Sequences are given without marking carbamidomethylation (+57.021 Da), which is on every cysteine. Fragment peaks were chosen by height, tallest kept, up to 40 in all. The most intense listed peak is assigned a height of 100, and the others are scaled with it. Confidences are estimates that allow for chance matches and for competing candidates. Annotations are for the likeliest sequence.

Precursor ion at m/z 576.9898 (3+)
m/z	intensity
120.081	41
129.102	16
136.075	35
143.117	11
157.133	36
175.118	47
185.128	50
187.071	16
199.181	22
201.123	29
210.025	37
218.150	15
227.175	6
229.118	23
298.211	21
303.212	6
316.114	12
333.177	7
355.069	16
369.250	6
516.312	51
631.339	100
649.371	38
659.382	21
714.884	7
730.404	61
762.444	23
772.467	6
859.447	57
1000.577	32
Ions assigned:
175.118  y1 +R
516.312  y4 +ELV
631.339  y5 +D
730.404  y6 +V
859.447  y7 +E
185.128  b2 +LA
298.211  b3 +L
369.250  b4 +A
157.133  a2
201.123  internal EV-CO
229.118  internal EV
Peptide: LALALMSGLEVDELVR - 0.50; else LALALMSGLEVDDLIR - 0.50
More than one sequence is compatible with the scan.
Measured neutral mass: 1727.948 Da

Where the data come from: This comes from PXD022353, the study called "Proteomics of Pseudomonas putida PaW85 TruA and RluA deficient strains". The sample is from Pseudomonas putida KT2440. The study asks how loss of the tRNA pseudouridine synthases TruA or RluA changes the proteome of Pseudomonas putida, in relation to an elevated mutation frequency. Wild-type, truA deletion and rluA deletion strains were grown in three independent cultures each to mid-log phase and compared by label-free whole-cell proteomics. Recorded for this sample: strain: PaW85 (KT2440 isogenic); material: whole cells; genotype: wild type; medium: M9 glucose + casamino acids; time: mid-log phase. Proteins were subjected to digestion with trypsin. Acquisition instrument: LTQ Orbitrap XL.